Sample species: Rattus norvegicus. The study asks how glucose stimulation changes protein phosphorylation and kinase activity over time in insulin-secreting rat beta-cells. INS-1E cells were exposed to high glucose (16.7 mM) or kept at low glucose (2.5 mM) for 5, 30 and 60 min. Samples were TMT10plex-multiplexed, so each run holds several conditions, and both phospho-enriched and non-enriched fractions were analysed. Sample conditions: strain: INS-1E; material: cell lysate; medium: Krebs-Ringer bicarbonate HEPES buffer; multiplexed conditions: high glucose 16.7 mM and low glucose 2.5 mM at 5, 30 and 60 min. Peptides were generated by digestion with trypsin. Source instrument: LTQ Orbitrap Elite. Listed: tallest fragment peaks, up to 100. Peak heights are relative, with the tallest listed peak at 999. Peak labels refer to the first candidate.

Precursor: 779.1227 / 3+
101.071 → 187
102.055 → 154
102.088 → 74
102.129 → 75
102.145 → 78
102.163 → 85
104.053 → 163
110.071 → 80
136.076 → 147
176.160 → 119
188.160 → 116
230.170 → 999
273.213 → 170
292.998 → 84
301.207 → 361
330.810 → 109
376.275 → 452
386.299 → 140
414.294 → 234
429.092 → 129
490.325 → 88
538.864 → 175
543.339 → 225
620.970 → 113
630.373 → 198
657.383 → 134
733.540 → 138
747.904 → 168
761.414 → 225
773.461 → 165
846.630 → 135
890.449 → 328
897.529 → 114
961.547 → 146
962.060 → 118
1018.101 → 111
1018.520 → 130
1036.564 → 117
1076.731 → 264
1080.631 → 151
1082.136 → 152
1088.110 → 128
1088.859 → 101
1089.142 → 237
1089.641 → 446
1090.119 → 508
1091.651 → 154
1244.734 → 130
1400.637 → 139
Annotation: imm. Q at 101.071, imm. E at 102.055, imm. M at 104.053, intact tag at 230.170, a1 at 273.213, b1 at 301.207, y1 at 376.275, a2 at 386.299, b2 at 414.294, y5++ at 538.864, b3 at 543.339, b4 at 630.373, y2 at 733.540, b5 at 761.414, parent-NH3+++ at 773.461, y3 at 846.630, b6 at 890.449, y12++ at 961.547, y13++ at 1018.101, b7 at 1018.520, y5 at 1076.731
Proposed peptide: (+229.16)-AIESMEQQLTELK(+229.16)K(+229.16)
ID confidence: 0.99
Molecular formula: C94[13C]12H182N21[15N]3O31S; Theoretical neutral mass: 2334.3437 Da; Mass error: +1.1 ppm; Share of listed intensity explained: 55%; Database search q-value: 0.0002; From protein: Nucleoprotein TPR (Tpr, F1MA98); Protein positions: 1025-1038; Taxon: Rattus norvegicus; Precursor neutral mass: 2334.346 Da; Stretches of unproven order: Q8-L9, T10-E11